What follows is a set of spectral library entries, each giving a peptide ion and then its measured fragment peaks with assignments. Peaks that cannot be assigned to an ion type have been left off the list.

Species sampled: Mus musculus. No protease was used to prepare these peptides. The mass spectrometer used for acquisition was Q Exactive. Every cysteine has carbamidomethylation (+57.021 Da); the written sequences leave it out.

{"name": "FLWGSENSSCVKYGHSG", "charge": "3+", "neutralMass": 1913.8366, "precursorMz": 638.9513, "peakList": [[102.055, 10, "imm. E"], [110.072, 33, "imm. H"], [120.081, 100, "imm. F"], [133.043, 6, "imm. C(cam)"], [136.076, 25, "imm. Y"], [159.092, 73, "imm. W"], [233.164, 81, "a2"], [261.159, 23, "b2"], [300.130, 6, "y3"], [357.152, 9, "y4"], [520.214, 13, "y5"], [648.308, 21, "y6"], [653.780, 6, "y12-H2O(2+)"], [654.270, 6, "y12-NH3(2+)"], [747.385, 7, "y7"], [907.409, 11, "y8"], [994.438, 19, "y9"], [1081.468, 19, "y10"], [1195.511, 23, "y11"], [1393.567, 12, "y13-H2O"], [1450.590, 26, "y14-H2O"], [1468.613, 66, "y14"], [1637.660, 43, "y15-NH3"], [1654.688, 87, "y15"]]}
Assignment confidence: very strong